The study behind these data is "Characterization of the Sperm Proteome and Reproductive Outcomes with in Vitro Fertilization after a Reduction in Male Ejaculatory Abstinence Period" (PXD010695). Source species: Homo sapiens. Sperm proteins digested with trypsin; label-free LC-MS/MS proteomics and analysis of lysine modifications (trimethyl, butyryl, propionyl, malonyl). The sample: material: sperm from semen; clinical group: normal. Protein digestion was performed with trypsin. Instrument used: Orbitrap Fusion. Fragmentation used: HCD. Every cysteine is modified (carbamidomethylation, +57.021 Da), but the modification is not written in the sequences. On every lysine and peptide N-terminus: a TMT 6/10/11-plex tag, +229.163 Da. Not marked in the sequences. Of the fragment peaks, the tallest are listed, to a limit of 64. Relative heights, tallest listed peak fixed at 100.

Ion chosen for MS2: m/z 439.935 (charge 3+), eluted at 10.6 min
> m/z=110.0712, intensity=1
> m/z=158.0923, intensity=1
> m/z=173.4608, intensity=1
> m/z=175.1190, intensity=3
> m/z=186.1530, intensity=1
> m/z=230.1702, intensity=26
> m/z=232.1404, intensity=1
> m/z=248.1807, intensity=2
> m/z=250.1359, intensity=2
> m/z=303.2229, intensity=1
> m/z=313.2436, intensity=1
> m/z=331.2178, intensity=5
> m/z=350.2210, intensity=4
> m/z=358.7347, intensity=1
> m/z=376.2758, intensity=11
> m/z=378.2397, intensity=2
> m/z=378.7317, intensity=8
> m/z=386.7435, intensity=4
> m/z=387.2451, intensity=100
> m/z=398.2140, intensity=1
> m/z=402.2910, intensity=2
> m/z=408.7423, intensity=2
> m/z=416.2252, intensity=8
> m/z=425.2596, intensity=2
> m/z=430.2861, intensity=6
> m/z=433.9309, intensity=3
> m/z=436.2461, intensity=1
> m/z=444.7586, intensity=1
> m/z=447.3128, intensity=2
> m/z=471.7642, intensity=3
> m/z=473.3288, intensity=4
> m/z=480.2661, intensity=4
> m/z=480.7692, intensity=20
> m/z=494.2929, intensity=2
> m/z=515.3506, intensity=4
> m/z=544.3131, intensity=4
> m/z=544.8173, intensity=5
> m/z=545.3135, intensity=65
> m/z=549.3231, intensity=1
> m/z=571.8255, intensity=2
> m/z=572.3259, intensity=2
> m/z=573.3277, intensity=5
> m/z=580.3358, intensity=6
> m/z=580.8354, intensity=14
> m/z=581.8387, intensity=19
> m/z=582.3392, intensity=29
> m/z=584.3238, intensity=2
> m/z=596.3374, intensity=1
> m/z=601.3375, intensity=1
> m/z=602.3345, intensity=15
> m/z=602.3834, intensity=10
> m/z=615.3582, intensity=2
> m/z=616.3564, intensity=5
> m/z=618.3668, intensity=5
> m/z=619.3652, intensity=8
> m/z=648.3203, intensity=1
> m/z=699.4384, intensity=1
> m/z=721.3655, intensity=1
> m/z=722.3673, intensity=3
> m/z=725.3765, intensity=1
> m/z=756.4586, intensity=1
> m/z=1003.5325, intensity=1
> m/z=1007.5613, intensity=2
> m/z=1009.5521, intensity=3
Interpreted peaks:
y1 +K 376.2758
y4++ +PSR 358.7347
y5++ +G 387.2451
y6++ +D 444.7586
y7++ +V 494.2929
b1 +T 331.2178
b2 +V 430.2861
b3 +D 545.3135
b4 +G 602.3345
b7++ +PSR 471.7642
y2-NH3 515.3506
y3-NH3 602.3834
y4-NH3 699.4384
y4-NH3++ 350.2210
y5-NH3 756.4586
y5-H2O++ 378.2397
y5-NH3++ 378.7317
y6-NH3++ 436.2461
b4-H2O 584.3238
a1 303.2229
a2 402.2910
parent-H2O+++ 433.9309
internal GPSR 398.2140
cleaved tag 230.1702
Ranked matches:
* TVDGPSRK: confident, 99%
Modified residues: only the fixed ones
Backbone bonds with an ion: 5 of 7
Protein: Glyceraldehyde-3-phosphate dehydrogenase, testis-specific (GAPDHS, O14556)
Position in protein: 259-266